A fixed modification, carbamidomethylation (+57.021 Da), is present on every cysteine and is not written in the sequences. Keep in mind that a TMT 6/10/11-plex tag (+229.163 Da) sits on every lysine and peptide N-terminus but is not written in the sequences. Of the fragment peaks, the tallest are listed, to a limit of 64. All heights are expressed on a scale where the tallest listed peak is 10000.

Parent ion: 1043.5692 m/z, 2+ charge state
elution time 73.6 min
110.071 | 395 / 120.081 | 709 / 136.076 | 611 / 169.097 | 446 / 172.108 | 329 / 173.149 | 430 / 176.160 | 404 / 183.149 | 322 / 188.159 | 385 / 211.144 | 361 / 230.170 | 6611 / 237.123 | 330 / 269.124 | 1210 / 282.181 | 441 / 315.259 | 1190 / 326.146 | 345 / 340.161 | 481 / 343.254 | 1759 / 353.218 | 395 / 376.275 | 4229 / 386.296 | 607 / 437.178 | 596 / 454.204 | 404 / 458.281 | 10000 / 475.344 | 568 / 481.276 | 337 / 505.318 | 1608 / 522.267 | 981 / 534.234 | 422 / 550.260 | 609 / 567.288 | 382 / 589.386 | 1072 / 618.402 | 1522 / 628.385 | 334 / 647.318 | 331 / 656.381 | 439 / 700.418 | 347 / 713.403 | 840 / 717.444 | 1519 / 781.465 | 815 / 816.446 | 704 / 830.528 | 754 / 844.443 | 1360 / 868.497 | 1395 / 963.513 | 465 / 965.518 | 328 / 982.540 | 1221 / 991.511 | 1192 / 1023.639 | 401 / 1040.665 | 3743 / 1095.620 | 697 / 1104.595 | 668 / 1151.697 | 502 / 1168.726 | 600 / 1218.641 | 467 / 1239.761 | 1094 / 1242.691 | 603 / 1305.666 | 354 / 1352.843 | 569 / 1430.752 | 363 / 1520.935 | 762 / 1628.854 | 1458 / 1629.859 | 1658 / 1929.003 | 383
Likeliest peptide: LDPTGMFLNSYLEK (confident)
Calculated mass: 2085.1222 Da
Precursor mass error: +0.8 ppm
Explained intensity: 66%
Source protein: L-gulonolactone oxidase (Gulo, P58710)
Residues: 424-437
Species: Mus musculus
Precursor neutral mass: 2085.124 Da
Fragment annotation: 120.081 (imm. F), 136.076 (imm. Y), 230.170 (whole tag), 315.259 (a1), 343.254 (b1), 376.275 (y1), 458.281 (b2), 505.318 (y2), 534.234 (internal-PTGMF), 618.402 (y3), 628.385 (a4), 647.318 (internal-PTGMFL), 656.381 (b4), 713.403 (b5), 781.465 (y4), 816.446 (a6), 844.443 (b6), 868.497 (y5), 963.513 (a7), 965.518 (y6-NH3), 982.540 (y6), 991.511 (b7), 1095.620 (y7), 1104.595 (b8), 1218.641 (b9), 1242.691 (y8), 1305.666 (b10), 1430.752 (y10), 1628.854 (y12), 1629.859 (y12 isotope)

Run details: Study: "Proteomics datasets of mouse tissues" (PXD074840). This sample is of Mus musculus origin. Sample details: strain: C57BL/6N; sex: male and female mixed in TMT set. Enzyme used for proteolysis: trypsin. Tandem mass spectra were obtained on Orbitrap Exploris 240 by means of HCD fragmentation.